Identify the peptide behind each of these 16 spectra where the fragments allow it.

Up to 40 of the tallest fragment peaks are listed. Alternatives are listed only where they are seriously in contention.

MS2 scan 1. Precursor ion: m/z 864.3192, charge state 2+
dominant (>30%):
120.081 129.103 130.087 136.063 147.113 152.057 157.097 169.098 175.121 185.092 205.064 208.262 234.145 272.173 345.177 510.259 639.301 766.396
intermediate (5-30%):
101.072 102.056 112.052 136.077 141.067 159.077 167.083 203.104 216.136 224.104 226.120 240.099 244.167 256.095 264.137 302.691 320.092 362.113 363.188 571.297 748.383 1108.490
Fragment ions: y1 +K = 147.113, y2 +S = 234.145, y3 +E = 363.188, y4 +F = 510.259, y5 +E = 639.301, b2 +TT = 203.104, y1-H2O = 129.103, y1-NH3 = 130.087, y2-H2O = 216.136, y3-H2O = 345.177, y10-H3PO4 = 1108.490, b2-H2O = 185.092, int M(+15.99)GD = 320.092, imm. E = 102.056, imm. F = 120.081
Call: TTM(+15.99)GDGDS(+79.97)DIEFESK (prob. 0.95)
Modifications: oxidation on M3 and phosphorylation on S8 | Neutral mass: 1726.624 Da

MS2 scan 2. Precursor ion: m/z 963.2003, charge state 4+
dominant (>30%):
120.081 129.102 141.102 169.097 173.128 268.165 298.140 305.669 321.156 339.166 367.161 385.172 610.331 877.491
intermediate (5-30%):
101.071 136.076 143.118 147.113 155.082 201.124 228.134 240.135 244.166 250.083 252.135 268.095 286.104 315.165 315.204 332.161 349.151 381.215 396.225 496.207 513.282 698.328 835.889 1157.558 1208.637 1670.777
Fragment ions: y1 +K = 147.113, y2 +P = 244.166, y3 +A = 315.204, y6 +MHD = 698.328, y15 = 1670.777, y15²⁺ = 835.889, y21²⁺ = 1157.558, y1-H2O = 129.102, b3-H3PO4 = 286.104, b4-H3PO4 = 385.172, imm. Q = 101.071
Call: ESS(+79.97)VEPAVQATEDLTISDVKPSTEVTDKDMHDAPK (prob. 0.25); else ES(+79.97)SVEPAVQATEDLTISDVKPSTEVTDKDMHDAPK (prob. 0.20); else ESSVEPAVQAT(+79.97)EDLTISDVKPSTEVTDKDMHDAPK (prob. 0.10); else anything else (prob. 0.45)
Neutral mass: 3848.772 Da

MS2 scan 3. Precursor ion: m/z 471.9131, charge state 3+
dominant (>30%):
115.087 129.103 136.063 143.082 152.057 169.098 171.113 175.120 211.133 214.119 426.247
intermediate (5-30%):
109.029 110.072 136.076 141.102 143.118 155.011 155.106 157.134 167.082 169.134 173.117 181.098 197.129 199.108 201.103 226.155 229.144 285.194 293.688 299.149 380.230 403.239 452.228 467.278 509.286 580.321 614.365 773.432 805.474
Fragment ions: y1 +R = 175.120, y4 +PPG = 426.247, y8²⁺ = 452.228, b2 +AA = 143.082, b3 +A = 214.119, y5-H3PO4 = 509.286, y6-H3PO4 = 580.321, y8-H3PO4 = 805.474, y8-H3PO4²⁺ = 403.239, a2 = 115.087, int AV-CO = 143.118, int VP-CO = 169.134, int AV = 171.113, int PT-H2O = 181.098, int VP = 197.129, int PT = 199.108, int PK = 226.155
Call: AAAVPTPKAT(+79.97)PPGR (prob. 0.99)
Modifications: phosphorylation on T10 | Neutral mass: 1412.717 Da

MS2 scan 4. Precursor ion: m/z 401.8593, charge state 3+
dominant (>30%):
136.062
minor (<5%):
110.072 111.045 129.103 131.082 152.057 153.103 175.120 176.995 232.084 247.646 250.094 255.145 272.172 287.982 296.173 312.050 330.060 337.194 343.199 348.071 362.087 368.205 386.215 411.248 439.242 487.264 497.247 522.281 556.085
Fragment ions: y1 +R = 175.120, y2 +P = 272.172, y4 +GG = 386.215, y5 +T = 487.264, b4 = 368.205, b5 +A = 439.242, y2-NH3 = 255.145, b6-H3PO4 = 522.281, a5 = 411.248
Call: RPGGAT(+79.97)PTGGPR (prob. 0.90)
Modifications: phosphorylation on T6 | Neutral mass: 1202.556 Da

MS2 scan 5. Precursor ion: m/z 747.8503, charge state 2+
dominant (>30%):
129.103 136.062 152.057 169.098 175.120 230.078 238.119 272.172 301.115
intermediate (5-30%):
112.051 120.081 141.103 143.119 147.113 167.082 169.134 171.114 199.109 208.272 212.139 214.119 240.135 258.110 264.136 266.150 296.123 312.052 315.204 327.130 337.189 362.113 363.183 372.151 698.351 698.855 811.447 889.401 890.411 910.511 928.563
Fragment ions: y1 +R = 175.120, y2 +P = 272.172, b2 +ND = 230.078, b3 +A = 301.115, b4 +A = 372.151, int AAA = 214.119, int DAA = 258.110
Call: NDAAAVNLTATT(+79.97)PR (prob. 0.55); else NDAAAVNLT(+79.97)ATTPR (prob. 0.25); else NDAAAVNLTAT(+79.97)TPR (prob. 0.10)
Neutral mass: 1493.686 Da

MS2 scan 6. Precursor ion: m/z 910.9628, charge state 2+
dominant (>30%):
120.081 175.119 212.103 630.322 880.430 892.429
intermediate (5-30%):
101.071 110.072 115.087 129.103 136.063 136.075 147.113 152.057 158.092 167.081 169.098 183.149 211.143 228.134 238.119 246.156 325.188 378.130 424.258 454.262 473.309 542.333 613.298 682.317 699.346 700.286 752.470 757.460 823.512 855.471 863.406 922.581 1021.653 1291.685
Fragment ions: y1 +K = 147.113, y4 +PTK = 473.309, b3 +FDD = 378.130, y1-H2O = 129.103, y5-H3PO4 = 542.333, y7-H3PO4 = 752.470, y8-H3PO4 = 823.512, y9-H3PO4 = 922.581, y10-H3PO4 = 1021.653, imm. F = 120.081
Call: FDDPNLVVAPLS(+79.97)PTKK (prob. 0.98)
Modifications: phosphorylation on S12 | Neutral mass: 1819.911 Da

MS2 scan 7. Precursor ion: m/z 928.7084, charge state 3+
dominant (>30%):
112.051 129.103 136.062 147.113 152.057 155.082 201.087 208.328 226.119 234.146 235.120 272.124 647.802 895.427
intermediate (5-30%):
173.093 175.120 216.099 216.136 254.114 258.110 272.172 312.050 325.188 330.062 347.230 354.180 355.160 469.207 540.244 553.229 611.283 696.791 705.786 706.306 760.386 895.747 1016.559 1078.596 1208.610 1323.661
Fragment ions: y1 +K = 147.113, y2 +S = 234.146, y3 +I = 347.230, b2 +EA = 201.087, b3 +A = 272.124, y1-H2O = 129.103, y2-H2O = 216.136, y7-H3PO4 = 760.386, y13-H3PO4²⁺ = 705.786, b3-H2O = 254.114, a2 = 173.093, int PGA = 226.119, int GAE = 258.110, int PGAE = 355.160
Call: EAAVGTTSATNASDPGAET(+79.97)DSS(+79.97)QEISK (prob. 0.45); else EAAVGTTSATNASDPGAET(+79.97)DS(+79.97)SQEISK (prob. 0.20); else anything else (prob. 0.35)
Neutral mass: 2783.103 Da

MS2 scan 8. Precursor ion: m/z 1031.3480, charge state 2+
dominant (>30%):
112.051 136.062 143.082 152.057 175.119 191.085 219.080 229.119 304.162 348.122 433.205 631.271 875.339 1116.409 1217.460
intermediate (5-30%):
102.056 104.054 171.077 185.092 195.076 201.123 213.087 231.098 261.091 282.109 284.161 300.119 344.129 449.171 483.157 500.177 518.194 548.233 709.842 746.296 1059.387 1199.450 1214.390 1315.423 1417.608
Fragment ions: y1 +R = 175.119, y2 +E = 304.162, y3 +E = 433.205, y4 +D = 548.233, b2 +SM = 219.080, b3 +E = 348.122, b4 +T = 449.171, y6-H3PO4 = 746.296, y7-H3PO4 = 875.339, y10-H3PO4 = 1214.390, b5-H2O = 518.194, b6-H2O = 631.271, a2 = 191.085, int SL = 201.123, int ET-H2O = 213.087, int ET = 231.098, int ME = 261.091, imm. E = 102.056, imm. M = 104.054
Call: SMETSLTGS(+79.97)DEDT(+79.97)DEER (prob. 0.80); else SMETSLT(+79.97)GSDEDT(+79.97)DEER (prob. 0.15)
Neutral mass: 2060.681 Da

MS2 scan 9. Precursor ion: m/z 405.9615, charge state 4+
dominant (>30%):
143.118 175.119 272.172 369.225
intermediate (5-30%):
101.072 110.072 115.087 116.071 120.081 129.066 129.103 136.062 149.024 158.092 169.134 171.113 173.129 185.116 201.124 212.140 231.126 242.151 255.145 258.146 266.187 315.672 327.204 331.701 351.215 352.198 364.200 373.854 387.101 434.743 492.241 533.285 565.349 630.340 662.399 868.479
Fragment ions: y1 +R = 175.119, y2 +P = 272.172, y3 +P = 369.225, y3²⁺ = 185.116, y5 +PV = 565.349, y6 +P = 662.399, y6²⁺ = 331.701, b2 +AG = 129.066, b3 +L = 242.151, y1-NH3 = 158.092, y2-NH3 = 255.145, y3-H2O = 351.215, y3-NH3 = 352.198, y8-H3PO4 = 868.479, y8-H3PO4²⁺ = 434.743, a2 = 101.072, int GL-CO = 143.118, int GL = 171.113, int LS-CO = 173.129, int LS = 201.124, int GLS = 258.146, int PTK = 327.204, imm. H = 110.072
Call: AGLSPTKHS(+79.97)PPVPPR (prob. 0.99)
Modifications: phosphorylation on S9 | Neutral mass: 1619.817 Da

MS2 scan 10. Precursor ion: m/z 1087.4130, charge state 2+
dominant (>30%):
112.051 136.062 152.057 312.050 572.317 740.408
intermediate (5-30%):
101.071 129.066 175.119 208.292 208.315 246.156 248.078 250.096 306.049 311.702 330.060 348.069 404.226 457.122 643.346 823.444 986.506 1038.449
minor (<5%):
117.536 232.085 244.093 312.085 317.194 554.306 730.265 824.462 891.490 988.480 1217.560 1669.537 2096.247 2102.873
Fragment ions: y1 +R = 175.119, y2 +A = 246.156, y3 +A = 317.194, y4 +S = 404.226, y6 +PA = 572.317, y7 +A = 643.346, y8 +P = 740.408, b2 +GA = 129.066, y6-H2O = 554.306, y9-H3PO4 = 823.444, y10-H3PO4 = 986.506, a2 = 101.071
Call: GAQDDDEEDDYT(+79.97)PAPASAAR (prob. 0.99)
Modifications: phosphorylation on T12 | Neutral mass: 2172.811 Da

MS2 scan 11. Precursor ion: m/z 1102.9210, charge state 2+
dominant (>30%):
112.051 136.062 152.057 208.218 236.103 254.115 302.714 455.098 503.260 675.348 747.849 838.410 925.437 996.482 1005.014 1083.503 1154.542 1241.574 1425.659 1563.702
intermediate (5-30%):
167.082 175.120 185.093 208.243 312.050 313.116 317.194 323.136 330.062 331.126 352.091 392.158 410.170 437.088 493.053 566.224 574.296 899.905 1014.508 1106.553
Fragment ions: y1 +R = 175.120, y3 +AA = 317.194, y5 +GE = 503.260, y6 +A = 574.296, y7 +T = 675.348, y8 +Y = 838.410, y9 +S = 925.437, y10 +A = 996.482, y11 +S = 1083.503, y12 +A = 1154.542, y13 +S = 1241.574, y15 +PS = 1425.659, y16-H3PO4²⁺ = 747.849, b4-H3PO4 = 331.126, int PS-H2O = 167.082, int PS = 185.093, int SS(+79.97)P = 352.091
Call: SSSS(+79.97)PSS(+79.97)PSSASASYTAGEAAR (prob. 0.60); else SSS(+79.97)SPSS(+79.97)PSSASASYTAGEAAR (prob. 0.15); else SS(+79.97)SSPSS(+79.97)PSSASASYTAGEAAR (prob. 0.10); else S(+79.97)SSSPSS(+79.97)PSSASASYTAGEAAR (prob. 0.05)
Neutral mass: 2203.827 Da

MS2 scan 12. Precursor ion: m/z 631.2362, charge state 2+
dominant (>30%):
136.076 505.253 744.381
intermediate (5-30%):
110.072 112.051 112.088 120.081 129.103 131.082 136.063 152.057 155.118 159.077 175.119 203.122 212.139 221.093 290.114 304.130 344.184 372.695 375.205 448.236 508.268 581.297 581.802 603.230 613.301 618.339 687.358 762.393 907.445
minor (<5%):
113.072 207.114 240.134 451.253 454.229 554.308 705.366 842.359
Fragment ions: y1 +R = 175.119, y5 = 603.230, y4-H3PO4 = 448.236, y5-H3PO4 = 505.253, y6-H3PO4 = 618.339, y7-H3PO4 = 705.366, y8-H3PO4 = 762.393, y8-H2O = 842.359, b3-H3PO4 = 304.130, int YG = 221.093, int IGGF = 375.205, imm. R-NH3 = 112.088, imm. F = 120.081, imm. Y = 136.076
Call: S(+79.97)AYGSIGGFS(+79.97)R (prob. 0.85); else SAY(+79.97)GSIGGFS(+79.97)R (prob. 0.10)
Modifications: phosphorylation on S1 and phosphorylation on S10 | Neutral mass: 1260.458 Da

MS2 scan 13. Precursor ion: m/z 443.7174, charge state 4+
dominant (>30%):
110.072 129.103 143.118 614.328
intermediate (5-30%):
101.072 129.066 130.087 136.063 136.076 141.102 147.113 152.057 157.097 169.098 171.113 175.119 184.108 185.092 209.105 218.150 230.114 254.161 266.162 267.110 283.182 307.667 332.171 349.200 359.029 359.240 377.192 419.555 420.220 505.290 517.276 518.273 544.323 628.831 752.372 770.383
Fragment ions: y1 +R = 175.119, y4 +SAS = 420.220, y5 +P = 517.276, y6 +P = 614.328, y6²⁺ = 307.667, b2 +AV = 171.113, y8-H3PO4 = 770.383, y10-H3PO4²⁺ = 518.273, a2 = 143.118, int GA-CO = 101.072, int GA = 129.066, int VG-CO = 129.103, int PA-CO = 141.102, int VG = 157.097, int PA = 169.098, int PS = 185.092, int AH = 209.105, int GAT = 230.114, int HK = 266.162, int PAAH = 377.192, int PAAHK = 505.290, imm. H = 110.072
Call: AVGATPAAHKSS(+79.97)PPSASR (prob. 0.65); else AVGATPAAHKS(+79.97)SPPSASR (prob. 0.20); else AVGAT(+79.97)PAAHKSSPPSASR (prob. 0.05)
Neutral mass: 1770.840 Da

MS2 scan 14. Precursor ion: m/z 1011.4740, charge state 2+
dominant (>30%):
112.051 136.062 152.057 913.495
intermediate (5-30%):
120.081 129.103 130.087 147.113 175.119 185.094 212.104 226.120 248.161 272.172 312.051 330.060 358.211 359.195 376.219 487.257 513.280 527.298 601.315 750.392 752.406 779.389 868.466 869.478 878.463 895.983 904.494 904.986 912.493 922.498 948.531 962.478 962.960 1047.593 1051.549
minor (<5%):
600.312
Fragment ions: y1 +K = 147.113, y2 +T = 248.161, y3 +Q = 376.219, y7 = 779.389, y8 +V = 878.463, y1-H2O = 129.103, y1-NH3 = 130.087, y3-H2O = 358.211, y3-NH3 = 359.195, y4-NH3 = 487.257, b5-H3PO4 = 513.280, precursor-H3PO4²⁺ = 962.478
Call: S(+79.97)TVSRPAS(+79.97)VVVSSTQQTK (prob. 0.35); else STVS(+79.97)RPAS(+79.97)VVVSSTQQTK (prob. 0.30); else ST(+79.97)VSRPAS(+79.97)VVVSSTQQTK (prob. 0.15); else anything else (prob. 0.20)
Neutral mass: 2020.933 Da

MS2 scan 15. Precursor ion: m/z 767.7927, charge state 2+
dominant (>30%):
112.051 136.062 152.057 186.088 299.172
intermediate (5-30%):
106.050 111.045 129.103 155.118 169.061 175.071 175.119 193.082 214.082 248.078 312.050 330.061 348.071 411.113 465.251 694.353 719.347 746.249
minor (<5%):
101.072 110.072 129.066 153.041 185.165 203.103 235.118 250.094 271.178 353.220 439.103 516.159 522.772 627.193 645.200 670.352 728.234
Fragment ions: y1 +S = 106.050, y2 +S = 193.082, b2 +GQ = 186.088, b3 +I = 299.172, y2-H2O = 175.071, b2-NH3 = 169.061, a3 = 271.178, imm. Q = 101.072
Call: GQIVTTES(+79.97)DDDTSS (prob. 0.35); else GQIVTT(+79.97)ESDDDTSS (prob. 0.20); else GQIVTTESDDDT(+79.97)SS (prob. 0.15); else GQIVT(+79.97)TESDDDTSS (prob. 0.15); else anything else (prob. 0.15)
Neutral mass: 1533.571 Da

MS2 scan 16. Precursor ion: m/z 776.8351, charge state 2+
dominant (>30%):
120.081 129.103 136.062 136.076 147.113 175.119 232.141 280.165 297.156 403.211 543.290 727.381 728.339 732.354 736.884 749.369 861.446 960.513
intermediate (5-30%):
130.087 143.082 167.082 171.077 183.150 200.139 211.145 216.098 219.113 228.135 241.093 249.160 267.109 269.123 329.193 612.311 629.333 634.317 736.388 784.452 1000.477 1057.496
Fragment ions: y1 +R = 175.119, y3 +PM = 403.211, y6 +PMT = 732.354, y9 +PGN = 1000.477, y10 +G = 1057.496, b2 +NL = 228.135, b3-H3PO4 = 297.156, a2 = 200.139, int PGN = 269.123
Call: NLS(+79.97)TGPGNPMTPMR (prob. 0.65); else NLST(+79.97)GPGNPMTPMR (prob. 0.35)
Neutral mass: 1551.656 Da

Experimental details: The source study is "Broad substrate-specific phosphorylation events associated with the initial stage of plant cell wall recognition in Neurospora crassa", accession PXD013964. The sample derives from Neurospora crassa. The proteins underwent trypsin digestion. MS used: Q Exactive.